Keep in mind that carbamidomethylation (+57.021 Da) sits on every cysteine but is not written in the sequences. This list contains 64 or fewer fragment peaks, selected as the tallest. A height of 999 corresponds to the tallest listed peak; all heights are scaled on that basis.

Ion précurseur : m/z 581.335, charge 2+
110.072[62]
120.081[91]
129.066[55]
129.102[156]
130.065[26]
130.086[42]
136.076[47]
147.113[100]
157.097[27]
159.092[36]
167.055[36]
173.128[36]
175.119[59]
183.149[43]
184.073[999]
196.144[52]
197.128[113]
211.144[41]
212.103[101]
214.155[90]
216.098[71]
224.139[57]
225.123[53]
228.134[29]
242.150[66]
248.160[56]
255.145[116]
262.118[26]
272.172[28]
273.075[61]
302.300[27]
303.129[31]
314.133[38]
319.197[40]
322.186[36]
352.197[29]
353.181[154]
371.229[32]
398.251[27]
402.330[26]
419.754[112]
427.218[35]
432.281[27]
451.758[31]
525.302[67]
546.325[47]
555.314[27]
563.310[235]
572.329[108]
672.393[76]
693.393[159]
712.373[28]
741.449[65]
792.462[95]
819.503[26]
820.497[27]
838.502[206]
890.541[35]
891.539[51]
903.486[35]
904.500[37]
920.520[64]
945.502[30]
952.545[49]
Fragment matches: Imm-F at 120.081, y1-H2O at 129.102, y1-NH3 at 130.086, y1 at 147.113, a2 at 214.155, b2-H2O at 224.139, b2-NH3 at 225.123, b2 at 242.150, y2 at 248.160, y3 at 319.197, b3-H2O at 352.197, b3-NH3 at 353.181, y4 at 432.281, y8-H2O^2 at 451.758, y5 at 546.325, parent-H2O^2 at 572.329, y6 at 693.393, b6-H2O at 712.373, y7 at 792.462, y8-NH3 at 903.486, y8 at 920.520
Top hit: QLQVFNLATK (prob. 99%)
Modifications: none
Calculated mass: 1160.6554 Da
Matched intensity: 31%
Bond coverage: 8 of 9
Protein: Clathrin heavy chain (A0A0F7SQW9)
Taxon: Phaffia rhodozyma

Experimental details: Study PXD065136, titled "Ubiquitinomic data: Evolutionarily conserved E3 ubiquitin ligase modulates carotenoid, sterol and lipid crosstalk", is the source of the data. The origin of the sample is Phaffia rhodozyma. Proteins were extracted from 12 h cultures in urea buffer, alkylated with iodoacetamide, digested with trypsin and desalted on C18. K-ε-GG peptides were enriched by antibody. Analysis used nanoLC C18 on a Q Exactive HF-X in positive mode, DDA top20 with HCD. The sample: strain: CBS 6938; genotype: wild type; material: cells; time: 12 h culture; extract: K-ε-GG ubiquitin remnant peptide enrichment. Proteolysis was carried out with trypsin. MS instrument: Q Exactive HF-X | fragmentation: HCD.